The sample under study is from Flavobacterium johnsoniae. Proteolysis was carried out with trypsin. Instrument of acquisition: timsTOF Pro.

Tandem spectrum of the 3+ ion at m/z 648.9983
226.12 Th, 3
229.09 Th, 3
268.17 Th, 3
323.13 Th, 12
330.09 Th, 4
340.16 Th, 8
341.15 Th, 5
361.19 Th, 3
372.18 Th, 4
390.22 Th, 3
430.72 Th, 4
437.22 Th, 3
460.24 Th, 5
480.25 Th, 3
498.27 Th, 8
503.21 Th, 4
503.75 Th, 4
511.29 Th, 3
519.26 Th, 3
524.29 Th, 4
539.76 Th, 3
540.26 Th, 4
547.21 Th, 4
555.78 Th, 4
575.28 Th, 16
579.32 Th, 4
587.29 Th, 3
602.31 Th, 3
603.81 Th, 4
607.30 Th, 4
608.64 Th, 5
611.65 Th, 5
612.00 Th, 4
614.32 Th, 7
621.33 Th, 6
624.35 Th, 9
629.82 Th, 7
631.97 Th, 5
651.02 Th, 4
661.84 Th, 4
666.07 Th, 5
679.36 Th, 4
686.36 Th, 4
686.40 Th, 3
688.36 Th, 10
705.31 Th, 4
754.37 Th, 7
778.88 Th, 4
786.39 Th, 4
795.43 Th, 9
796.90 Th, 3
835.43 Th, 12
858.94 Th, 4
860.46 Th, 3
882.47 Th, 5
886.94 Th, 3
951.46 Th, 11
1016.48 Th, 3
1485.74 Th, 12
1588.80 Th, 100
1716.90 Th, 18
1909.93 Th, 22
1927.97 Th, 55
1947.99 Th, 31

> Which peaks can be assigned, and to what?
  460.24 y4
  575.28 y5 +D
  688.36 y6 +L
  835.43 y7 +F
  539.76 y9²⁺ +QD
  603.81 y10²⁺ +K
  1588.80 y14
  1716.90 y15 +K
  858.94 y15²⁺
  229.09 b2 +NN
  624.35 b6
  498.27 b9²⁺ +DKQ
  555.78 b10²⁺ +D
  1485.74 b13 +FLD
  778.88 b14²⁺ +A
  372.18 y3-NH3
  786.39 y14-NH3²⁺
  340.16 b3-NH3
  268.17 PAV internal
  511.29 PAVDK internal
  519.26 KQDF internal
  540.26 y9²⁺ M+1

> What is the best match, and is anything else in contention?
NNKPAVDKQDFLDAVDR, very strong